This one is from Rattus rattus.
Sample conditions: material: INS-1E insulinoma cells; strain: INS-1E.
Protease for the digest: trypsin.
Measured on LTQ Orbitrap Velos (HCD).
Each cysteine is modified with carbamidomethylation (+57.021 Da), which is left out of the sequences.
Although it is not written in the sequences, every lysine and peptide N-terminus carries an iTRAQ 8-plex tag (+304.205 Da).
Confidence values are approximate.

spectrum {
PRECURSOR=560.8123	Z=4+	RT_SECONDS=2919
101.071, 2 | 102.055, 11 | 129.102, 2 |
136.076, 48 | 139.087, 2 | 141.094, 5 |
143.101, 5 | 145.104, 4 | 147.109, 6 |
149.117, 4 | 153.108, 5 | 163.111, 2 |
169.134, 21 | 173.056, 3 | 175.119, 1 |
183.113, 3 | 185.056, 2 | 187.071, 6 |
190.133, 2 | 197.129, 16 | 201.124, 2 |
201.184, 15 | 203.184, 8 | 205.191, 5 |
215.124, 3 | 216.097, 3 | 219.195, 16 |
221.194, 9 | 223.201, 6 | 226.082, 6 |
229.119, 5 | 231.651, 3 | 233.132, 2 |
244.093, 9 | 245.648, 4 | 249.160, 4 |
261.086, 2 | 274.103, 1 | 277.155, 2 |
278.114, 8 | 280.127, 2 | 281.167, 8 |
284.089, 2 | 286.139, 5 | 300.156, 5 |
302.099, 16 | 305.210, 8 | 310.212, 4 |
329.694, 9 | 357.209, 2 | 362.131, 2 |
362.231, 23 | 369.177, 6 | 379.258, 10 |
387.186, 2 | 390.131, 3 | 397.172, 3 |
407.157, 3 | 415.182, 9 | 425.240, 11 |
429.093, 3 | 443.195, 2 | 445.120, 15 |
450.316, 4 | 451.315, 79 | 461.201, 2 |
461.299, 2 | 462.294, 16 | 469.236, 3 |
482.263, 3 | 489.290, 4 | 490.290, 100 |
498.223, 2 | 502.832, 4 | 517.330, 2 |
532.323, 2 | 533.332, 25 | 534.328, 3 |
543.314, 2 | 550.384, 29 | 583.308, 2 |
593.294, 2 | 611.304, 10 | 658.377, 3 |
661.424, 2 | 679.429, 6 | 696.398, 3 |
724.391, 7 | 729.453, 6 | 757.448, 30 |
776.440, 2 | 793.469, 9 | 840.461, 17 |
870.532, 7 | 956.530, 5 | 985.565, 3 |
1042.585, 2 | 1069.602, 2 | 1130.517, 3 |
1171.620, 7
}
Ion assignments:
451.315: y1
550.384: y2
679.429: y3
793.469: y4
956.530: y5
840.461: y12^2
362.231: b1
490.290: b2
658.377: b4
757.448: b5
870.532: b6
985.565: b7
1042.585: b8
1171.620: b9
661.424: y3-18
776.440: y4-17
543.314: b3-18
462.294: a2
533.332: a3
729.453: a5
169.134: int(PV-28)
173.056: int(DG)
187.071: int(GE)
197.129: int(PV)
201.124: int(ID-28)
216.097: int(NE-28)
226.082: int(NE-18)
229.119: int(ID)
244.093: int(NE)
249.160: int(LY-28)
277.155: int(LY)
278.114: int(YN)
284.089: int(DGE-18)
286.139: int(IDG)
300.156: int(GEL)
302.099: int(DGE)
310.212: int(PVI)
407.157: int(YNE)
415.182: int(IDGE)
425.240: int(PVID)
482.263: int(PVIDG)
611.304: int(PVIDGE)
101.071: immonium Q
102.055: immonium E
136.076: immonium Y
305.210: tag ion
534.328: a3 13C
First choice: GQAPVIDGELYNEVK
Estimated confidence: 0.99
Modifications: only the fixed ones
Error: -4.8 ppm
Backbone bonds with an ion: 14 of 14
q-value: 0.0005
Protein: Nuclear migration protein nudC (Nudc, Q63525)
Measured neutral mass: 2239.220 Da
Stretches of unproven order: none